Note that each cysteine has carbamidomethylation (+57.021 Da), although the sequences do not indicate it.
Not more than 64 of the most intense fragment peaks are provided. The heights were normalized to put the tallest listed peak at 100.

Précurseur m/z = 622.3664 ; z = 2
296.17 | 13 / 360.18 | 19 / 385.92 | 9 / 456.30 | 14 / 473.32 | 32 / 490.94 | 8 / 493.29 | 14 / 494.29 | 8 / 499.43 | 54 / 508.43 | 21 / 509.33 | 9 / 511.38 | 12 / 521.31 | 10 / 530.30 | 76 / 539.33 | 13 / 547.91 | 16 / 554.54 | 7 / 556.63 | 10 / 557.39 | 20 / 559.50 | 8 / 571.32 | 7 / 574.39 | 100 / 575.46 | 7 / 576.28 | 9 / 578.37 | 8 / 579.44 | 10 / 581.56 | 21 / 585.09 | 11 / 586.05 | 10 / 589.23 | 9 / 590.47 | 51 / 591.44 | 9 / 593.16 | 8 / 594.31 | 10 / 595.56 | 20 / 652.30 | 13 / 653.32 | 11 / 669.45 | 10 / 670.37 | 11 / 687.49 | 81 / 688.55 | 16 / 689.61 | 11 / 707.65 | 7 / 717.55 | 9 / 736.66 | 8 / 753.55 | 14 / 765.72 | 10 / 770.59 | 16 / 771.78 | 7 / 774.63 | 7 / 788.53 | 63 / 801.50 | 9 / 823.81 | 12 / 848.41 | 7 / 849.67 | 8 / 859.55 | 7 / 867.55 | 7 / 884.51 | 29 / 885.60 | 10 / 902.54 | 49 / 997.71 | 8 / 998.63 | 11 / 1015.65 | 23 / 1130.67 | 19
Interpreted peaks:
* 360.18 = y3 +NVK
* 473.32 = y4 +L
* 574.39 = y5 +T
* 687.49 = y6 +L
* 788.53 = y7 +T
* 902.54 = y8 +N
* 1015.65 = y9 +L
* 508.43 = y9++
* 456.30 = b4
* 670.37 = b6 +TL
* 884.51 = b8 +TL
* 998.63 = b9 +N
* 669.45 = y6-H2O
* 499.43 = y9-H2O++
* 539.33 = b5-H2O
* 652.30 = b6-H2O
* 753.55 = b7-H2O
* 867.55 = b8-NH3
* 557.39 = b5 or y5-NH3
* 575.46 = y5 13C
* 688.55 = y6 13C
* 885.60 = b8 13C
Peptide call: (fo)-ISLNTLTLNVK, 65%; IS(fo)LNTLTLNVK, 20%
The doubt is over which residue is modified.
Measured neutral mass: 1242.718 Da

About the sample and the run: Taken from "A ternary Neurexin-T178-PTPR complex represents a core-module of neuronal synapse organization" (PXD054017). The study covers Mus musculus and Rattus norvegicus. Sample details: material: brain membrane fraction; treatment: affinity purification with anti-TAFA2; method: Orbitrap Elite, CID top10. Protein cleavage by trypsin. Fragmentation: CID. Fragment tolerance: 0.5 m/z.